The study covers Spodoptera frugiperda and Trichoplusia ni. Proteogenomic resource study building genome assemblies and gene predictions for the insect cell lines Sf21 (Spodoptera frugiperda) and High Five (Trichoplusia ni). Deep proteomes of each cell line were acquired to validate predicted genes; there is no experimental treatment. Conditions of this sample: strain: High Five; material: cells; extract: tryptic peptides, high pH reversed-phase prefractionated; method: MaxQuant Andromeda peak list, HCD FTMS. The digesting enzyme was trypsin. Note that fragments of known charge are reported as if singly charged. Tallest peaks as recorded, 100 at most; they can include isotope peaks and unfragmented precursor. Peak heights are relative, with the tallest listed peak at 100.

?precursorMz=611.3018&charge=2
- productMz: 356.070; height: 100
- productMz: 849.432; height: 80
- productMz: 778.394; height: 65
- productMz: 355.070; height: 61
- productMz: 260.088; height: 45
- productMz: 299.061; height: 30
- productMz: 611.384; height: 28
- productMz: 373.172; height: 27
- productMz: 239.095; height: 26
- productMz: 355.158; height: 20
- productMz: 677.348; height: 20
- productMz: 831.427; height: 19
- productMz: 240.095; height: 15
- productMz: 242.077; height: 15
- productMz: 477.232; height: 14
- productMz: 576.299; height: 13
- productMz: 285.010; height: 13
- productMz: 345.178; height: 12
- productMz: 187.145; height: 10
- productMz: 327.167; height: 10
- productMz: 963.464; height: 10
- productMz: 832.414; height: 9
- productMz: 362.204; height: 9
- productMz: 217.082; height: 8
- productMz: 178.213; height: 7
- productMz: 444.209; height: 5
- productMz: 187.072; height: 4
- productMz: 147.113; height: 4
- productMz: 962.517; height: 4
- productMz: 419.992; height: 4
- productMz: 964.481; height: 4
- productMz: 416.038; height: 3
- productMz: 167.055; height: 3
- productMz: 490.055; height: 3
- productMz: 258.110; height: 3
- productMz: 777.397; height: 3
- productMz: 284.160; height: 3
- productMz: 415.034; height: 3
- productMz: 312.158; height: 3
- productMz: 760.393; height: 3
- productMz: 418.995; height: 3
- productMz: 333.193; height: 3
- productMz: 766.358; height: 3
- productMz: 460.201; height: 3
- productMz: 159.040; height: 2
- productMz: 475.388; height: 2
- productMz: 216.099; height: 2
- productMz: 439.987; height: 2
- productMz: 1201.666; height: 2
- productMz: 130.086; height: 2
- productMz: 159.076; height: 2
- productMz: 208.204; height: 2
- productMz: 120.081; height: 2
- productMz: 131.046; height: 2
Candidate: (carb)-DTLATTVDNTK (0.85)
Modifications: carbamylation on the N-terminus; Elemental formula: C49H84N14O22; Calculated monoisotopic mass: 1220.5885 Da; Precursor error: +0.5 ppm; Intensity explained: 48%; Protein: Perilipin-4-like isoform X1 (LOC113502218, A0A7E5WFK9); Protein positions: 112-122; Order not shown by the fragments: N9-T10
Fragment ions: 849.432 is y8, 778.394 is y7, 260.088 is b2, 373.172 is b3, 355.158 is b3-H2O, 677.348 is y6, 831.427 is y8-H2O, 242.077 is b2-H2O, 477.232 is y4, 576.299 is y5, 345.178 is a3, 362.204 is y3, 444.209 is b4, 147.113 is y1, 962.517 is y9, 460.201 is y4-NH3, 159.040 is b1, 216.099 is NT internal, 130.086 is y1-NH3, 131.046 is a1